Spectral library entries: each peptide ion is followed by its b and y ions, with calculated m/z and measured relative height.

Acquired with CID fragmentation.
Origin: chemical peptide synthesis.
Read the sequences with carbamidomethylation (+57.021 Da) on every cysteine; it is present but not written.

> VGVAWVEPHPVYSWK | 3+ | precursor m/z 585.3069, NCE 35
167.100 1 y2²⁺
210.616 1 y3²⁺
256.166 71 b3
292.147 1 y4²⁺
327.203 78 b4
333.192 4 y2
390.208 20 y6²⁺
420.224 4 y3
458.737 53 y7²⁺
488.256 18 b9²⁺
507.264 238 y8²⁺
513.282 130 b5
536.782 5 b10²⁺
571.785 137 y9²⁺
586.317 1 b11²⁺
612.350 60 b6
621.319 529 y10²⁺
682.356 4 y5
711.364 1 b13²⁺
714.359 999 y11²⁺
741.393 86 b7
749.878 988 y12²⁺
779.409 58 y6
799.412 152 y13²⁺
804.404 3 b14²⁺
838.446 2 b8
916.468 4 y7
975.505 9 b9
1013.520 47 y8
1072.557 2 b10
1142.563 10 y9
1241.631 3 y10

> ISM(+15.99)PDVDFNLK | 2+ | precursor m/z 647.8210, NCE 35
201.123 5 b2
260.197 8 y2
348.159 52 b3
368.205 1 y6²⁺
374.240 17 y3
445.212 3 b4
474.245 20 y8²⁺
521.308 42 y4
547.763 490 y9²⁺
560.238 14 b5
591.279 113 y10²⁺
636.335 75 y5
659.307 16 b6
735.404 33 y6
774.334 21 b7
850.430 29 y7
921.402 9 b8
947.483 999 y8
1035.445 11 b9
1094.519 29 y9
1148.529 18 b10
1181.551 17 y10

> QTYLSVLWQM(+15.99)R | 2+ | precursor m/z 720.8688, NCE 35
230.114 37 b2
322.154 63 y2
375.192 17 y5²⁺
393.177 54 b3
450.213 413 y3
468.242 13 y7²⁺
506.261 97 b4
524.784 23 y8²⁺
593.293 55 b5
606.316 65 y9²⁺
636.292 999 y4
692.361 246 b6
749.376 795 y5
805.445 153 b7
848.445 241 y6
935.477 540 y7
991.525 72 b8
1048.561 141 y8
1119.583 40 b9
1211.624 129 y9
1266.619 40 b10
1312.672 12 y10

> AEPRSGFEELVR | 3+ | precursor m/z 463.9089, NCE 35
175.119 5 y1
194.139 1 y3²⁺
201.087 85 b2
227.624 1 b4²⁺
258.661 1 y4²⁺
274.187 8 y2
298.140 1 b3
299.651 1 b6²⁺
323.182 2 y5²⁺
373.185 12 b7²⁺
387.271 10 y3
425.227 1 y7²⁺
437.706 14 b8²⁺
454.241 8 b4
502.228 10 b9²⁺
516.314 14 y4
541.273 1 b5
546.793 2 y9²⁺
558.770 9 b10²⁺
595.320 999 y10²⁺
598.294 2 b6
608.304 3 b11²⁺
645.357 8 y5
659.841 4 y11²⁺
745.363 3 b7
792.425 1 y6
849.446 1 y7
874.405 1 b8
1003.448 1 b9

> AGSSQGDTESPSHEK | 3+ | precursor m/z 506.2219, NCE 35
147.113 5 y1
207.111 2 y3²⁺
216.098 11 b3
276.155 18 y2
299.153 30 y5²⁺
303.130 9 b4
342.669 115 y6²⁺
407.190 21 y7²⁺
413.214 47 y3
431.188 27 b5
457.714 722 y8²⁺
488.210 999 b6
500.246 454 y4
543.739 121 y10²⁺
597.299 75 y5
603.237 35 b7
607.768 111 y11²⁺
621.255 24 b13²⁺
651.284 129 y12²⁺
684.331 71 y6
685.776 72 b14²⁺
694.800 332 y13²⁺
704.285 11 b8
723.311 120 y14²⁺
813.374 10 y7
833.327 13 b9
914.421 8 y8
920.359 1 b10
1086.470 1 y10

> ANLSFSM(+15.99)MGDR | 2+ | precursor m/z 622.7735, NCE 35
175.119 5 y1
186.087 85 b2
290.146 41 y2
299.171 177 b3
313.125 5 y5²⁺
347.167 165 y3
356.641 7 y6²⁺
386.203 138 b4
430.175 42 y7²⁺
473.691 46 y8²⁺
478.208 225 y4
530.234 763 y9²⁺
533.272 174 b5
587.255 136 y10²⁺
620.304 2 b6
625.243 6 y5
712.275 807 y6
767.339 105 b7
859.344 771 y7
898.380 78 b8
946.376 999 y8
955.401 33 b9
1059.460 199 y9
1070.428 44 b10
1173.503 2 y10

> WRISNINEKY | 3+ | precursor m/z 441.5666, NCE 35
172.097 1 b2²⁺
182.081 78 y1
220.113 3 y3²⁺
272.156 9 b4²⁺
277.134 85 y4²⁺
310.176 42 y2
329.177 82 b5²⁺
333.676 178 y5²⁺
343.188 24 b2
385.719 400 b6²⁺
390.698 24 y6²⁺
434.214 46 y7²⁺
439.219 1 y3
442.741 1 b7²⁺
456.272 17 b3
490.756 25 y8²⁺
507.262 22 b8²⁺
543.304 41 b4
553.262 999 y4
568.807 63 y9²⁺
571.309 147 b9²⁺
657.347 316 b5
666.346 52 y5
770.431 60 b6
780.389 9 y6
867.421 6 y7
884.474 3 b7
980.505 1 y8
1013.516 16 b8

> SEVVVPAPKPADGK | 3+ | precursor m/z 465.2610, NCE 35
147.113 4 y1
204.134 24 y2
217.082 174 b2
244.129 3 y5²⁺
308.177 5 y6²⁺
316.150 70 b3
319.161 2 y3
356.703 5 y7²⁺
390.198 10 y4
392.222 4 y8²⁺
415.219 22 b4
440.748 64 y9²⁺
454.266 7 b9²⁺
490.282 90 y10²⁺
502.792 1 b10²⁺
514.287 13 b5
538.311 4 b11²⁺
539.816 392 y11²⁺
589.351 999 y12²⁺
595.824 31 b12²⁺
611.340 4 b6
615.346 3 y6
624.335 6 b13²⁺
653.872 5 y13²⁺
682.377 3 b7
712.399 2 y7
779.430 5 b8
783.436 4 y8
880.489 5 y9
907.525 1 b9
979.557 1 y10

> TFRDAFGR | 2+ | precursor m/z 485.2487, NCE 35
175.119 131 y1
225.627 6 y4²⁺
232.140 54 y2
249.123 63 b2
283.140 6 y5²⁺
296.148 5 b5²⁺
361.191 124 y6²⁺
369.682 6 b6²⁺
379.209 124 y3
398.193 66 b7²⁺
405.224 135 b3
434.725 93 y7²⁺
450.246 999 y4
520.251 756 b4
565.273 455 y5
591.289 89 b5
721.374 21 y6
738.357 232 b6
795.378 271 b7
868.442 1 y7

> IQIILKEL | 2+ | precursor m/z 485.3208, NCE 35
242.150 491 b2
261.145 41 y2
308.207 2 y5²⁺
355.234 221 b3
355.252 221 b6²⁺
364.749 4 y6²⁺
389.239 116 y3
419.773 208 b7²⁺
428.779 48 y7²⁺
468.318 152 b4
502.324 131 y4
581.402 124 b5
615.408 371 y5
709.497 70 b6
728.492 999 y6
838.540 156 b7
856.550 30 y7

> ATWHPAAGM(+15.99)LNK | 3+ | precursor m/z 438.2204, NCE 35
131.081 2 y2²⁺
147.113 12 y1
173.092 106 b2
248.619 1 b4²⁺
261.141 5 y4²⁺
261.156 5 y2
289.652 7 y5²⁺
297.145 4 b5²⁺
325.171 25 y6²⁺
332.664 11 b6²⁺
359.171 10 b3
360.689 5 y7²⁺
368.182 10 b7²⁺
374.240 15 y3
396.693 9 b8²⁺
409.215 147 y8²⁺
470.211 14 b9²⁺
477.745 68 y9²⁺
496.230 15 b4
521.275 11 y4
526.753 4 b10²⁺
570.785 999 y10²⁺
578.297 20 y5
583.774 23 b11²⁺
593.283 18 b5
621.308 179 y11²⁺
649.334 28 y6
664.320 4 b6
720.371 3 y7
735.357 2 b7
792.379 2 b8
817.424 65 y8
939.414 1 b9